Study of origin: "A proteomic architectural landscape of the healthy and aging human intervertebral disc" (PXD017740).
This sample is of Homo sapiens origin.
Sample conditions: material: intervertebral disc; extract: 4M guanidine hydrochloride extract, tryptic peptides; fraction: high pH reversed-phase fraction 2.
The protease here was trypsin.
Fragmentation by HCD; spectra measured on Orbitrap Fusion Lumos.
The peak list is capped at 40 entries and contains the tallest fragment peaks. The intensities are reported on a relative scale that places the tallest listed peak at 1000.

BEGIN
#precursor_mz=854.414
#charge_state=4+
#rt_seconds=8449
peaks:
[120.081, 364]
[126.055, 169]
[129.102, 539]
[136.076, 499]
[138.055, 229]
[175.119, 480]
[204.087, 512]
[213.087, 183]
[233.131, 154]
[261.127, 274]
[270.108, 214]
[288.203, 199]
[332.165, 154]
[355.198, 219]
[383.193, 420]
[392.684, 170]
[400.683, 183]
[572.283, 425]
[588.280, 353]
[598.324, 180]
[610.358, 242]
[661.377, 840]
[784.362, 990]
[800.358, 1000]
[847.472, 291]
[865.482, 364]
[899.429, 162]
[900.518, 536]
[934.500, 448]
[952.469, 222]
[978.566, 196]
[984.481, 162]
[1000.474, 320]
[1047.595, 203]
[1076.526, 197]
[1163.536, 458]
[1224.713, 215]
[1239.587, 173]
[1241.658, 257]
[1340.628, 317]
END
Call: KVPDGLPSALEQLYM[+15.9949]EHNNVYTVP[+15.9949]DSYFR (outside chance)
Fragment assignments: 120.081 F immonium | 136.076 Y immonium | 175.119 y1 | 270.108 int. PDG | 355.198 int. GLPS | 383.193 int. PDGL | 400.683 y6++ | 572.283 y4 | 610.358 b6 | 800.358 y6 | 847.472 b9-H2O | 865.482 b9 | 899.429 y7 | 978.566 b10 | 1000.474 y8 | 1163.536 y9